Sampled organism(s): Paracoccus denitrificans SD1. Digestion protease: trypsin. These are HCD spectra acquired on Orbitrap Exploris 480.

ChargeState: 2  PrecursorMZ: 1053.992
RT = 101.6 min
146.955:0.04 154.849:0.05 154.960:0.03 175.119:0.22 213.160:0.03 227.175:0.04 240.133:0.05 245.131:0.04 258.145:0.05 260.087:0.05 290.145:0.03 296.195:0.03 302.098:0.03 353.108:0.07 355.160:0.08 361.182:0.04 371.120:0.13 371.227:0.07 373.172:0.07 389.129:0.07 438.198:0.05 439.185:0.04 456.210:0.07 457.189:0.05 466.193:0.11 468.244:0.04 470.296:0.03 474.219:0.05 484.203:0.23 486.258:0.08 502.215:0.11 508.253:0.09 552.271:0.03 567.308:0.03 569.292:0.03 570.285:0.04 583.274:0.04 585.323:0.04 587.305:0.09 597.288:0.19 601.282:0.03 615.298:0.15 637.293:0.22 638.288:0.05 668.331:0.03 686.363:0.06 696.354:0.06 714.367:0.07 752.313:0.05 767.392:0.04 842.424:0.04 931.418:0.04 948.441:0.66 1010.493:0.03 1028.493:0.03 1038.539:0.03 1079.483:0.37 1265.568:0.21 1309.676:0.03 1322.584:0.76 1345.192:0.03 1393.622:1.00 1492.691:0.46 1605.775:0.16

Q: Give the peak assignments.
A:
| m/z | ion |
|---|---|
| 175.12 | y(1) +R |
| 290.15 | y(2) +D |
| 361.18 | y(3) +A |
| 508.25 | y(4) +F |
| 637.29 | y(5) +E |
| 948.44 | y(8) +PVD |
| 1079.48 | y(9) +M |
| 1265.57 | y(10) +W |
| 1322.58 | y(11) +G |
| 1393.62 | y(12) +A |
| 1492.69 | y(13) +V |
| 1605.78 | y(14) +L |
| 302.10 | b(3) +EDG |
| 389.13 | b(4) +S |
| 502.22 | b(5) +L |
| 615.30 | b(6) +L |
| 714.37 | b(7) +V |
| 842.42 | b(9) +AG |
| 931.42 | y(8)-NH3 |
| 371.12 | b(4)-H2O |
| 484.20 | b(5)-H2O |
| 597.29 | b(6)-H2O |
| 696.35 | b(7)-H2O |
| 767.39 | b(8)-H2O |
| 1010.49 | b(10)-H2O |
| 474.22 | a(5) |
| 587.31 | a(6) |
| 213.16 | LV internal |
| 227.18 | LL internal |
| 240.13 | GSL-H2O internal |
| 258.15 | GSL internal |
| 260.09 | DGS internal |
| 371.23 | GSLL internal |
| 373.17 | DGSL internal |

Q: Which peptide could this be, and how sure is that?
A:
1. EDGSLLVAGWMPVDEFADR: firm, 99%

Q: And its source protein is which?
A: HlyC/CorC family transporter (Pden_0723, A1AZZ1), residues 348 to 366.